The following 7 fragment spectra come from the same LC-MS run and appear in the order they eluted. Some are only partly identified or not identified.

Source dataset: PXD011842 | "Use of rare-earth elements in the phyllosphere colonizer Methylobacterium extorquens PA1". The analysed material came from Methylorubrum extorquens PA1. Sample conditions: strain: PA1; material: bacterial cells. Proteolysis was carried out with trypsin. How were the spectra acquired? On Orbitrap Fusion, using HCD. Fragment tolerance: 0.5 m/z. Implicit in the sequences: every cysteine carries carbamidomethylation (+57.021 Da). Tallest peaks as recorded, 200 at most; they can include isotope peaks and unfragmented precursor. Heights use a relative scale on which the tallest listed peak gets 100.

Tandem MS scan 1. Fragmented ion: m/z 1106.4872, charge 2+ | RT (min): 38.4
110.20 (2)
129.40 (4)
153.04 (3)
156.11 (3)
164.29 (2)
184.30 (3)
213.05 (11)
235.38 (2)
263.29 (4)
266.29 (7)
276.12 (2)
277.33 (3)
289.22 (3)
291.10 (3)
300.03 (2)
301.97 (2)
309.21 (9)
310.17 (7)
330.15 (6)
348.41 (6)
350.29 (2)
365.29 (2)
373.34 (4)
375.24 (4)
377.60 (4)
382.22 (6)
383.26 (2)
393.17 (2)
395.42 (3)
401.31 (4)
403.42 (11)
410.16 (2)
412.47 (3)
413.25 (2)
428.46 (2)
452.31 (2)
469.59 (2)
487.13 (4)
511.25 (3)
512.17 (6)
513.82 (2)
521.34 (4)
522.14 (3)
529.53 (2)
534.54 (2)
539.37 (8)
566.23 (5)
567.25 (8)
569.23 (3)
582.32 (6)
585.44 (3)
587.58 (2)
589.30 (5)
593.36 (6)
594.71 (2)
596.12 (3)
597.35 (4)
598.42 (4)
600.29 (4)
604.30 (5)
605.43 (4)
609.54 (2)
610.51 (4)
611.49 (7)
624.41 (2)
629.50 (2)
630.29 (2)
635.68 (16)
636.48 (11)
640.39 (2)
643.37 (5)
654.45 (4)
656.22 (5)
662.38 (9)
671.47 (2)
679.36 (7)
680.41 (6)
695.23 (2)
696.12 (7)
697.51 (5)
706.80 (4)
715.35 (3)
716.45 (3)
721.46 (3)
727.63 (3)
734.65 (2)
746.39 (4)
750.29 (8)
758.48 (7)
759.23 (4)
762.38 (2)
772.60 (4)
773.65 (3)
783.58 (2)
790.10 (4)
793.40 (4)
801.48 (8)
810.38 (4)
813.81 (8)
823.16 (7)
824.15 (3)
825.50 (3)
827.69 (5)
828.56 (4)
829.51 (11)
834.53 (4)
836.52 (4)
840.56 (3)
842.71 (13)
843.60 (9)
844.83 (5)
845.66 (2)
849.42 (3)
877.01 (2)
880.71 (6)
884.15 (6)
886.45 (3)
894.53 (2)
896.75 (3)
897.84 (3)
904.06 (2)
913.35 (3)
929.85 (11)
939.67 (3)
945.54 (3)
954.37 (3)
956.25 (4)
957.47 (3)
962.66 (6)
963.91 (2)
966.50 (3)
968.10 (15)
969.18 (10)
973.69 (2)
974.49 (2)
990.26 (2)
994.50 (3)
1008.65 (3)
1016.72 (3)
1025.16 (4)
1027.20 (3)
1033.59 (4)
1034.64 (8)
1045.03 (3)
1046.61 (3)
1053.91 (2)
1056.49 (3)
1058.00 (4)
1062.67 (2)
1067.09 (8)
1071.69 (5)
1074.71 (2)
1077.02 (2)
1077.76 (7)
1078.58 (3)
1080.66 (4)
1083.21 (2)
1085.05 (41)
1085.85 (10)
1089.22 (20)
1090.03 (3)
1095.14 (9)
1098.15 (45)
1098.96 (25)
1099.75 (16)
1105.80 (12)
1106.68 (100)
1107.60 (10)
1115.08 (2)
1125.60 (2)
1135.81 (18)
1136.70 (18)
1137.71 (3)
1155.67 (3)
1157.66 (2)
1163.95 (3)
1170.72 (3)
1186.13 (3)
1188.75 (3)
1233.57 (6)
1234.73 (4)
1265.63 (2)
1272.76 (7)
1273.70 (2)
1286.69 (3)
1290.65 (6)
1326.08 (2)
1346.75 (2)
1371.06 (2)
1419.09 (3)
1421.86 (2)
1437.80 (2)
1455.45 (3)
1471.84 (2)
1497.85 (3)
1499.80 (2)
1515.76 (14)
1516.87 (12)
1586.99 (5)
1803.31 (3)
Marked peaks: 156.11 = y1 +H, 213.05 = y2 +G, 401.31 = y4 +TS, 600.29 = y6 +AQ, 671.47 = y7 +A, 758.48 = y8 +S, 962.66 = y10 +GF, 1515.76 = y15, 309.21 = b2 +(carb)-HQ, 410.16 = b3 +T, 539.37 = b4 +E, 610.51 = b5 +A, 697.51 = b6 +S, 512.17 = y5-NH3, 945.54 = y10-NH3, 291.10 = b2-H2O, 393.17 = b3-NH3, 521.34 = b4-H2O, 593.36 = b5-NH3, 679.36 = b6-H2O, 1034.64 = b9-NH3, 1233.57 = b11-NH3, 1290.65 = b12-NH3, 153.04 = a1, 382.22 = a3, 110.20 = immonium H, 1234.73 = b11-NH3 iso1, 1516.87 = y15 iso1
Plausible peptides: {"(carb)-HQTEASPEQQAGFSAAQTSGH": 0.75}

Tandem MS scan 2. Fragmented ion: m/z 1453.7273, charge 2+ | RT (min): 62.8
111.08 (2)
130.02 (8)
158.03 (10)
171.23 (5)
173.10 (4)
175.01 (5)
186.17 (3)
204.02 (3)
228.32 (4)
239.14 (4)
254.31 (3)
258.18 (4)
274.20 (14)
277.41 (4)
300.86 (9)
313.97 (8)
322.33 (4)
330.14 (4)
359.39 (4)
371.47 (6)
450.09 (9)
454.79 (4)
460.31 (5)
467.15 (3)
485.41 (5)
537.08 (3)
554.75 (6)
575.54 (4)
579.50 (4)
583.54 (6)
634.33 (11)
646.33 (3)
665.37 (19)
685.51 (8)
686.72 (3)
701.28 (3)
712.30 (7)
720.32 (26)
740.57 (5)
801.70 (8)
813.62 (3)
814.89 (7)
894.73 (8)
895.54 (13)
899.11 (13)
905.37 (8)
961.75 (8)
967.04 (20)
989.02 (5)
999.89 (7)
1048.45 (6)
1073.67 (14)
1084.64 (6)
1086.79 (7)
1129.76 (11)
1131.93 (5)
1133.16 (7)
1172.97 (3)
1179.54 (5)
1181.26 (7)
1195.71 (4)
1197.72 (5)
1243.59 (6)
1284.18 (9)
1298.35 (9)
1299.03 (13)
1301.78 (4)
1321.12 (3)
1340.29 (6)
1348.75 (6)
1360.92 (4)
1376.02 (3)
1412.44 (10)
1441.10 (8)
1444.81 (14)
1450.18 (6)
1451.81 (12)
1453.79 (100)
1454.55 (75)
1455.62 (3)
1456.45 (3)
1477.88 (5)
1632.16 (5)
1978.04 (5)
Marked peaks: 175.01 = y1 +R, 274.20 = y2 +V, 460.31 = y4 +AD, 1084.64 = y10, 228.32 = b2 +VK, 813.62 = b7, 1301.78 = b11, 1195.71 = y11-NH3
Plausible peptides: {"VKLLDEDTEEEKTYQLVGEPEADVR selected as M+1": 0.98}
Matched intensity: 6%; Cleavages seen: 7 of 24; Residues whose order the peaks leave open: V1-K2, L3-D7, T8-E11, K12-Q15, L16-E21, A22-D23

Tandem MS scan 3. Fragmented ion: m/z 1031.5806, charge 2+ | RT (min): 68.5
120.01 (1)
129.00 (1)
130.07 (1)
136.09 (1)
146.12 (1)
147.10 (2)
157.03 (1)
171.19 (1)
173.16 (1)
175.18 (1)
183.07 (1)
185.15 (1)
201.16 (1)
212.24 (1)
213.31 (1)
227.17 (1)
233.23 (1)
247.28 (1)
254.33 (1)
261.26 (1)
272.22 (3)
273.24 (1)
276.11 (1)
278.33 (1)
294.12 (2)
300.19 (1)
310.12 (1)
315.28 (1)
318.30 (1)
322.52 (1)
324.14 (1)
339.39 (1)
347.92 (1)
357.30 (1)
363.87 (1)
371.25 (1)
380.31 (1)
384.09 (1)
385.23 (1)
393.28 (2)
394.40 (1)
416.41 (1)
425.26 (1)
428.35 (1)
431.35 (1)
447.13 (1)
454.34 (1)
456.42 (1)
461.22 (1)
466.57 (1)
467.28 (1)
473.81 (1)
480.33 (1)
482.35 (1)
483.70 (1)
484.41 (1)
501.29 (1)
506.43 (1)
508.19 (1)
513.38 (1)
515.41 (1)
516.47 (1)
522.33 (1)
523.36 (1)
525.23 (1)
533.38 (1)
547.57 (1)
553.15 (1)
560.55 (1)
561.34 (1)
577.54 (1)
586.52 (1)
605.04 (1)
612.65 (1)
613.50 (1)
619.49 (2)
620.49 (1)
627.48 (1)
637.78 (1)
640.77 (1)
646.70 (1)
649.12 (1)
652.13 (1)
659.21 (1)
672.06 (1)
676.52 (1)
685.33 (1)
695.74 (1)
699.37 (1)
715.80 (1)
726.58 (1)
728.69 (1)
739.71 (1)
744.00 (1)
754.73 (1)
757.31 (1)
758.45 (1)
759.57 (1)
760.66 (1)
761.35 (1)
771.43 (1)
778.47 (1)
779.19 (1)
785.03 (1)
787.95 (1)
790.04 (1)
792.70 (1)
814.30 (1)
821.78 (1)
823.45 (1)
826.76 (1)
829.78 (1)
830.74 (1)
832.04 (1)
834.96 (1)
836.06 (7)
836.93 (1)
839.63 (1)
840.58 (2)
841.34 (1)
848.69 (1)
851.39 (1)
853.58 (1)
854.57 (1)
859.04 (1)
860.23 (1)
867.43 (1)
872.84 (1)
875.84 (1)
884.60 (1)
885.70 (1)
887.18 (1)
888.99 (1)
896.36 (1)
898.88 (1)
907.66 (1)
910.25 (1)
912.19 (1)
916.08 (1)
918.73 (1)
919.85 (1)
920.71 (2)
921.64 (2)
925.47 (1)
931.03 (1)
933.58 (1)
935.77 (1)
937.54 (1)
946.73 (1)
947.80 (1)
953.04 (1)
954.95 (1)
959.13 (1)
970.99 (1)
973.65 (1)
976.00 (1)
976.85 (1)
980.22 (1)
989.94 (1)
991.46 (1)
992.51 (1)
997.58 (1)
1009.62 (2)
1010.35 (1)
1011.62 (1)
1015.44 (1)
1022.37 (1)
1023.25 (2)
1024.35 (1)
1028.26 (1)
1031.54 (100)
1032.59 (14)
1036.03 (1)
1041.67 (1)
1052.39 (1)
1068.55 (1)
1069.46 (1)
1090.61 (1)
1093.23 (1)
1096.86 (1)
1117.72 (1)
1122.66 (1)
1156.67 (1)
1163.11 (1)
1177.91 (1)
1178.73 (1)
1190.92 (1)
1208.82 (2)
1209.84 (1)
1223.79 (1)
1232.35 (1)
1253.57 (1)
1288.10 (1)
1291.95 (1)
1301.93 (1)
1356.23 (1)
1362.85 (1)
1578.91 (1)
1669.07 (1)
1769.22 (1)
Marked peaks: 147.10 = y1 +K, 294.12 = y2 +F, 393.28 = y3 +V, 506.43 = y4 +I, 853.58 = y7 +PSY, 1009.62 = y8 +R, 1362.85 = y12, 931.03 = y18 2+, 201.16 = b2 +SI, 272.22 = b3 +A, 385.23 = b4 +L, 484.41 = b5 +V, 699.37 = b8 +GAS, 183.07 = b2-H2O, 523.36 = b6-H2O, 867.43 = b10-NH3, 173.16 = a2, 357.30 = a4, 513.38 = a6, 1022.37 = p-H2O 2+, 120.01 = immonium F, 136.09 = immonium Y
Plausible peptides: {"SIALVGASANPARPSYIVFK selected as M+1": 0.99}
Matched intensity: 9%; Cleavages seen: 11 of 19; Residues whose order the peaks leave open: S1-I2, G6-S8, A9-A12, P14-Y16

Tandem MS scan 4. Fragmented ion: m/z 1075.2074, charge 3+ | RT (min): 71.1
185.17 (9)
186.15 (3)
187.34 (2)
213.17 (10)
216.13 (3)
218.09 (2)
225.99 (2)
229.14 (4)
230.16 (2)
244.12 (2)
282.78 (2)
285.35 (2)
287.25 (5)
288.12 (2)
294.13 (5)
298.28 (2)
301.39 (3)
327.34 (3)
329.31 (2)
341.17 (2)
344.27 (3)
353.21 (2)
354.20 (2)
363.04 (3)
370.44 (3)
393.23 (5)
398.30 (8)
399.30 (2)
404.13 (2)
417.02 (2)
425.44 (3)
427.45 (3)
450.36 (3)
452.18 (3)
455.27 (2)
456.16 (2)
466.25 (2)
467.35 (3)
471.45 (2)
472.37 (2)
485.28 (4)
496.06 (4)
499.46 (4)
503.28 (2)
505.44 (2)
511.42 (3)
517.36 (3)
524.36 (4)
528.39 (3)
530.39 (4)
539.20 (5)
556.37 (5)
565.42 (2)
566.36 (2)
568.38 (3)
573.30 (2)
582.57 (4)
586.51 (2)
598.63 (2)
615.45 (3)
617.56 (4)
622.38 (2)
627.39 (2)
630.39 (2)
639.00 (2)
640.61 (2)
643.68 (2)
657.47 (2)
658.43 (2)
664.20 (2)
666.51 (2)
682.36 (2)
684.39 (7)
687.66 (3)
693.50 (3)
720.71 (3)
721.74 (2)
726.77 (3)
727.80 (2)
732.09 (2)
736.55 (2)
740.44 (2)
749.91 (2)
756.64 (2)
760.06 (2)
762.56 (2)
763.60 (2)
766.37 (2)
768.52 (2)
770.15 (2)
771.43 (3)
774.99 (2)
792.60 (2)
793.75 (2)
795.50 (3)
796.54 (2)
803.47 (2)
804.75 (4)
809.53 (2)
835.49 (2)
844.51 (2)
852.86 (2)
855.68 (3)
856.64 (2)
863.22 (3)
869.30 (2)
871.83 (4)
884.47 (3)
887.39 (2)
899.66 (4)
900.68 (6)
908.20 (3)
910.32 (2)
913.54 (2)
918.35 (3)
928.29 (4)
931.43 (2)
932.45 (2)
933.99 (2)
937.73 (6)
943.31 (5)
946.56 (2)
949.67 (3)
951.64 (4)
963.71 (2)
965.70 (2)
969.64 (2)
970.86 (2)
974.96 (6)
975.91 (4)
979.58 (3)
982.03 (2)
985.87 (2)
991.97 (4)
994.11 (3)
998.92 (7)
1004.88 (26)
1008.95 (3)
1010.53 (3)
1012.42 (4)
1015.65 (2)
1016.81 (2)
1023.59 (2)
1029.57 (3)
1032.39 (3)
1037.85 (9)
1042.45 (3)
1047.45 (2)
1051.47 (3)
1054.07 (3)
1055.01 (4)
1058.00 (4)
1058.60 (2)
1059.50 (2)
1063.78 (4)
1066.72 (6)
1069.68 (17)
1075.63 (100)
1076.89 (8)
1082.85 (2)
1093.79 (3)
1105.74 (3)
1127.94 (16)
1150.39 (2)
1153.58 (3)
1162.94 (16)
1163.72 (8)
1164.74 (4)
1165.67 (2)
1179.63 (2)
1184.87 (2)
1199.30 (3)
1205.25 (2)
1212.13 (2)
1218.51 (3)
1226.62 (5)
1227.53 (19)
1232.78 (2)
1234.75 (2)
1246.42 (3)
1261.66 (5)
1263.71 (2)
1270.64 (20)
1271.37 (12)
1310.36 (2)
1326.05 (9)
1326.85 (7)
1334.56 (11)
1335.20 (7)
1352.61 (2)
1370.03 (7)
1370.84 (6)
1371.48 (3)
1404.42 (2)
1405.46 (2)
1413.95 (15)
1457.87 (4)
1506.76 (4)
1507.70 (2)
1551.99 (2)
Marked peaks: 294.13 = y2 +FK, 393.23 = y3 +V, 1105.74 = y10, 1226.62 = y24 2+, 1334.56 = y26 2+ +QS, 1370.03 = y27 2+ +A, 213.17 = b2 +LV, 398.30 = b4 +GQ, 485.28 = b5 +S, 556.37 = b6 +A, 684.39 = b7 +Q, 771.43 = b8 +S, 1059.50 = b22 2+, 185.17 = a2, 1162.94 = y22 2+ or y11, 399.30 = b4 iso1
Plausible peptides: {"LVGQSAQSGAATETESDEVEAGDAKATLLVFK selected as M+1": 0.99}
Matched intensity: 12%; Cleavages seen: 9 of 31; Residues whose order the peaks leave open: L1-V2, G3-Q4, G9-G22, D23-L29, F31-K32

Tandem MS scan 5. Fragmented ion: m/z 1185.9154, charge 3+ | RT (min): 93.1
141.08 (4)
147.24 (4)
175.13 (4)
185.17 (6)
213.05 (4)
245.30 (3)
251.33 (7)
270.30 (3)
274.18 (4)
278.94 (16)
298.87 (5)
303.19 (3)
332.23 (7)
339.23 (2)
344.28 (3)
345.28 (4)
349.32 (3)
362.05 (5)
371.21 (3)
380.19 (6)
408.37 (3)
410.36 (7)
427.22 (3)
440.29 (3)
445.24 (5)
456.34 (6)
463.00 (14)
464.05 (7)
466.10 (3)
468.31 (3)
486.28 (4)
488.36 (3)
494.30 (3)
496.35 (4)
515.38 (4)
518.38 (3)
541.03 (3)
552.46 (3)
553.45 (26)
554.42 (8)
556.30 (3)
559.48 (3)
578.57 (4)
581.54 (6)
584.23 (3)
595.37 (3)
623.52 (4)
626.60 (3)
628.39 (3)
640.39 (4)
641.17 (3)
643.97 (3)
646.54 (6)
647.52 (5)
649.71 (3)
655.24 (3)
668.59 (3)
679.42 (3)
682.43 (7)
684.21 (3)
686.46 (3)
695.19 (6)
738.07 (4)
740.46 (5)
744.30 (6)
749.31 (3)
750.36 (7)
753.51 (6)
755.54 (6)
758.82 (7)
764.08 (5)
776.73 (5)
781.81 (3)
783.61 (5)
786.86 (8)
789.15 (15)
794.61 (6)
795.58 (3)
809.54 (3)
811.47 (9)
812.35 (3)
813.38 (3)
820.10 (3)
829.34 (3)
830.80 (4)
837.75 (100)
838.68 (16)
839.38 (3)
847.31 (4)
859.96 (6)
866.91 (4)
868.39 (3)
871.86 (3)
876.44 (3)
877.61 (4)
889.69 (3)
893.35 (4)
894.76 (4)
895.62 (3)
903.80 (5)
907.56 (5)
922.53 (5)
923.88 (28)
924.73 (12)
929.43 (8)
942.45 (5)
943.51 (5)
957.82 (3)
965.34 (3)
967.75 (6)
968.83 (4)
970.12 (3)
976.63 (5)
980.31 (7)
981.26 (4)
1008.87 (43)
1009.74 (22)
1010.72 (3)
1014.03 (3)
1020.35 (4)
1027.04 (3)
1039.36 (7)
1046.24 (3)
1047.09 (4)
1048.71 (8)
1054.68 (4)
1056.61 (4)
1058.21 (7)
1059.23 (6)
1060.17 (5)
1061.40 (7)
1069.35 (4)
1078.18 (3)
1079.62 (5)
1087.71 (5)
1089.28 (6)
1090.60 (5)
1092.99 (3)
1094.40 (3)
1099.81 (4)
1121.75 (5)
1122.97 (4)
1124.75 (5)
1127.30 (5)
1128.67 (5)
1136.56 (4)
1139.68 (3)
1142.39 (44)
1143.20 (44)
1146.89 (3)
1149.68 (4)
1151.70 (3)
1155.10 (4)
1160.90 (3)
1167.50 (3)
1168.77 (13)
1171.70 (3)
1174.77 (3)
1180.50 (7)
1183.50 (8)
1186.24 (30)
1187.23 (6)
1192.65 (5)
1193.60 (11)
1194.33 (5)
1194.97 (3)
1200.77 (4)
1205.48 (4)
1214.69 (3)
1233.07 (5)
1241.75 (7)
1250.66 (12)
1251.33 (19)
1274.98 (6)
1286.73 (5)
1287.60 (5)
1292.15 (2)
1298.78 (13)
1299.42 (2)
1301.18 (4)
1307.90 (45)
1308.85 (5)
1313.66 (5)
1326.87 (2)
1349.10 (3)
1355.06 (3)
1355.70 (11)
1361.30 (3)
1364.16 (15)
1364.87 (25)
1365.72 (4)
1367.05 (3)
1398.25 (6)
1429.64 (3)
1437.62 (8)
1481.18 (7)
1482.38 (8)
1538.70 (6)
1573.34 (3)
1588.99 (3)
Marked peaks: 786.86 = y15 2+, 923.88 = y18 2+ +GAF, 1008.87 = y20 2+ +GI, 1142.39 = y23 2+ +PAV, 1193.60 = y24 2+ +T, 1250.66 = y25 2+ +D, 1307.90 = y26 2+ +N, 1364.16 = y27 2+ +L, 278.94 = b2 +DY, 380.19 = b3 +T, 942.45 = b8, 1298.78 = y26-H2O 2+, 811.47 = b7-H2O, 463.00 = b4-H2O or b8-H2O 2+
Plausible peptides: {"DYTTNSFLNDTPAVGIGAFQRPGTN(deam)ALEAAESVK": 0.65, "DYTTNSFLNDTPAVGIGAFQ(deam)RPGTNALEAAESVK": 0.15}
The fragments leave the site open.

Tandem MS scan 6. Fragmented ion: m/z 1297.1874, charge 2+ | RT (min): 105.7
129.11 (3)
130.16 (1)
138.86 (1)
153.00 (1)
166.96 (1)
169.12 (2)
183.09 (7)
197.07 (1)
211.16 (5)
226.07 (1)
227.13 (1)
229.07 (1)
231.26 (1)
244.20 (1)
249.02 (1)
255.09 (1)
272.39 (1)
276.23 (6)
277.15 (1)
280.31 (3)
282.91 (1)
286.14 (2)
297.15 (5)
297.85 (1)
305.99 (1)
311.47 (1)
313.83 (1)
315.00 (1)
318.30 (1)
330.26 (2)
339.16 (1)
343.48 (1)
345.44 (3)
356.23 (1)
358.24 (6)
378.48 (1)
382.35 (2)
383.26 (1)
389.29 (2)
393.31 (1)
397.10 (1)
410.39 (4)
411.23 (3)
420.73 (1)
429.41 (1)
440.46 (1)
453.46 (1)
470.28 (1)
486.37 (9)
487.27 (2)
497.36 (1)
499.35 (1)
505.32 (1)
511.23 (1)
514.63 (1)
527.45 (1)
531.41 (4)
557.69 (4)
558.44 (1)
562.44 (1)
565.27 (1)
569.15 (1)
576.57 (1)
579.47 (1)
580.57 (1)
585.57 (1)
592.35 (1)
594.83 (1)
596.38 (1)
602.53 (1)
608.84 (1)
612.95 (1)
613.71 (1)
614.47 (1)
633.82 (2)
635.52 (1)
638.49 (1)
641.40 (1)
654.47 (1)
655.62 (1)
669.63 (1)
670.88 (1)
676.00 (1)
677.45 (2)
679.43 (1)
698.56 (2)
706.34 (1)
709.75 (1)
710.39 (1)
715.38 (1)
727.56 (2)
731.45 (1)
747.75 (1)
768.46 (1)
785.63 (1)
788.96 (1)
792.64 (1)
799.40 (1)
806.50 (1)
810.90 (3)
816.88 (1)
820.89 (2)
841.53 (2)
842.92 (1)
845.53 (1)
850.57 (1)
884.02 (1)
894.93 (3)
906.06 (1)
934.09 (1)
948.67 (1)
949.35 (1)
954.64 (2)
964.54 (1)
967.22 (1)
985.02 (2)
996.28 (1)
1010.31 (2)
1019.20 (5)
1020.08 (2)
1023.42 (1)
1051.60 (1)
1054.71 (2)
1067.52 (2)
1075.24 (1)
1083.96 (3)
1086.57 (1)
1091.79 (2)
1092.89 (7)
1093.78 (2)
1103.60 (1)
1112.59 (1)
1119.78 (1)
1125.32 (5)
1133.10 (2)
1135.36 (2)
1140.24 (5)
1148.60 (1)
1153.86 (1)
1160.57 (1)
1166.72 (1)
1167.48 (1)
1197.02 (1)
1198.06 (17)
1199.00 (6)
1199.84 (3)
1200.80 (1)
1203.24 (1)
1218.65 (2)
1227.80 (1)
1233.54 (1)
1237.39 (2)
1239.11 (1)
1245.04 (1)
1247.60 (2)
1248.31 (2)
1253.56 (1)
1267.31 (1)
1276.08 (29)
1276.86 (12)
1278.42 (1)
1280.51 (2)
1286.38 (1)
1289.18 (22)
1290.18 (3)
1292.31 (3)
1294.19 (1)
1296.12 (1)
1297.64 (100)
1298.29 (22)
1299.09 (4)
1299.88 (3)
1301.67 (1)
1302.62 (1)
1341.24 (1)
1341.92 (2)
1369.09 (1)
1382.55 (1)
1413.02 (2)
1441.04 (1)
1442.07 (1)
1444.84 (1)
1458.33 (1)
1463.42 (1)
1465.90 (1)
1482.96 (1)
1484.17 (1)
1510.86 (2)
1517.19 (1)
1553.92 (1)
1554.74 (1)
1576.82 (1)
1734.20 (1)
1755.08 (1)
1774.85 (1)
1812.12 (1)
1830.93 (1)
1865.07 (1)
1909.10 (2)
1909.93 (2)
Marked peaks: 345.44 = y3 +VVK, 531.41 = y4 +W, 727.56 = y6 +PV, 841.53 = y8 +GG, 954.64 = y9 +L, 1553.92 = y16, 1812.12 = y18 +EE, 1909.10 = y19 +P, 1019.20 = y20 2+ +K, 1092.89 = y21 2+ +F, 1198.06 = y23 2+ +PI, 1247.60 = y24 2+ +V, 297.15 = b3 +(carb)-GVP, 410.39 = b4 +I, 557.69 = b5 +F, 1510.86 = b15, 1125.32 = b22 2+, 129.11 = y1-H2O, 1140.24 = y22-H2O 2+, 280.31 = b3-NH3, 382.35 = a4, 1554.74 = y16 iso1, 1909.93 = y19 iso1
Plausible peptides: {"(carb)-GVPIFKPEEAAAAADELGGPVWVVK": 0.90}
Precursor error: +0.6 ppm; Matched intensity: 17%; Cleavages seen: 14 of 24; Residues whose order the peaks leave open: A10-D15, P20-V21, V23-K25

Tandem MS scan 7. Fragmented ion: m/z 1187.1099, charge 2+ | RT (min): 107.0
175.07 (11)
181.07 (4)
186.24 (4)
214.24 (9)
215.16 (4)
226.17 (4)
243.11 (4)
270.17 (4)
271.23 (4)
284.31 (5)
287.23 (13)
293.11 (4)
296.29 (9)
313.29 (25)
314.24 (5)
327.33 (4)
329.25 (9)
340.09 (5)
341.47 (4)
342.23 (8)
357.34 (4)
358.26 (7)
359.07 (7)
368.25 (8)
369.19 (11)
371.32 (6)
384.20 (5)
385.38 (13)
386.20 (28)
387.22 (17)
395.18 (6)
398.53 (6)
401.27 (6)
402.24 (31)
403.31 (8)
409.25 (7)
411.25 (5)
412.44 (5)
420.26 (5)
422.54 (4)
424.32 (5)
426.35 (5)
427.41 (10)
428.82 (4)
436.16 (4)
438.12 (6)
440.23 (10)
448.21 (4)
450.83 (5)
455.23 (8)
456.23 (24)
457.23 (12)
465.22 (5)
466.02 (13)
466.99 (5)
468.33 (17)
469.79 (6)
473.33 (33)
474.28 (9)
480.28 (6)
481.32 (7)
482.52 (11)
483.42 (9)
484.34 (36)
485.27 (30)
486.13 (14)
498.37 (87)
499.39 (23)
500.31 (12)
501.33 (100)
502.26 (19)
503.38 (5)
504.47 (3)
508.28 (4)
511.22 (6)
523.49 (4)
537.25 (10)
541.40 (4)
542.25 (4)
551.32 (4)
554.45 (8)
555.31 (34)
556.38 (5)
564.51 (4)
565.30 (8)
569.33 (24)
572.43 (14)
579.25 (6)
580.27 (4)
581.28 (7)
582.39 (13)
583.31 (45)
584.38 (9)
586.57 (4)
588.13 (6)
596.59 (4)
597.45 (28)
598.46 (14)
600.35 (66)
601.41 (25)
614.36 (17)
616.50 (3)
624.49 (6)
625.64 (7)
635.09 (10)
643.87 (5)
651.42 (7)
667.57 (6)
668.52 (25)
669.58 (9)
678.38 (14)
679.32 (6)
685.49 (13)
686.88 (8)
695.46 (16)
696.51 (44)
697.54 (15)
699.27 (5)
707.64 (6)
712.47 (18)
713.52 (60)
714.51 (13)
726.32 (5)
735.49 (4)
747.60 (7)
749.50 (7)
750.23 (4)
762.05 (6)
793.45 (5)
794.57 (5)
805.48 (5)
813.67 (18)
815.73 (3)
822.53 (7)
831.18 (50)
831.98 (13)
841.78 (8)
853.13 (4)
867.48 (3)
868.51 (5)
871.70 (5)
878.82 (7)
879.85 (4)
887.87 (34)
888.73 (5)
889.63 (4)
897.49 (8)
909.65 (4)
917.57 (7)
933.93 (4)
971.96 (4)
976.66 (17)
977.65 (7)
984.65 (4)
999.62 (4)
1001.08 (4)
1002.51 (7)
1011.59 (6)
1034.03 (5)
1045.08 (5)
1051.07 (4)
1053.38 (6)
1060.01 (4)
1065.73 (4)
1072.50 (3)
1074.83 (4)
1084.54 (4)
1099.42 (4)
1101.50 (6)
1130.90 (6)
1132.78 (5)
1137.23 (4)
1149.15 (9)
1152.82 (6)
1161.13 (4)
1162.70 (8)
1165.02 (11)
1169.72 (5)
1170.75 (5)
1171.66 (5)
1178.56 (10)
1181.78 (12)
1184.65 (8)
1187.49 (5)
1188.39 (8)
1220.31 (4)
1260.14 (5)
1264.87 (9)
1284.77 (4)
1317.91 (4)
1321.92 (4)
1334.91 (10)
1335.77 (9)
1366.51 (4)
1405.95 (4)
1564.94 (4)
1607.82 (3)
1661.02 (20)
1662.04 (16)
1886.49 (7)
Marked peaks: 175.07 = y1 +R, 401.27 = y3 +LL, 498.37 = y4 +P, 597.45 = y5 +V, 712.47 = y6 +D, 813.67 = y7 +T, 976.66 = y8 +Y, 1162.70 = y9 +W, 1334.91 = y11 +AT, 1405.95 = y12 +A, 1661.02 = y15 +PGT, 831.18 = y15 2+, 887.87 = y16 2+ +L, 287.23 = b3 +NGD, 402.24 = b4 +N(deam), 501.33 = b5 +V, 600.35 = b6 +V, 713.52 = b7 +L, 867.48 = b9 +PG, 384.20 = b4-H2O, 385.38 = b4-NH3, 484.34 = b5-NH3, 582.39 = b6-H2O, 583.31 = b6-NH3, 696.51 = b7-NH3, 793.45 = b8-NH3, 473.33 = a5, 572.43 = a6, 685.49 = a7, 695.46 = b7-H2O or y6-NH3, 1178.56 = p-H2O 2+, 403.31 = b4 iso1, 499.39 = y4 iso1, 502.26 = b5 iso1, 584.38 = b6-NH3 iso1, 598.46 = y5 iso1, 601.41 = b6 iso1, 697.54 = b7-NH3 iso1, 714.51 = b7 iso1, 977.65 = y8 iso1, 1335.77 = y11 iso1, 1662.04 = y15 iso1
Plausible peptides: {"NGDN(deam)VVLPGTAATWYTDVPLLR": 0.50, "N(deam)GDNVVLPGTAATWYTDVPLLR": 0.50}
The fragments leave the site open.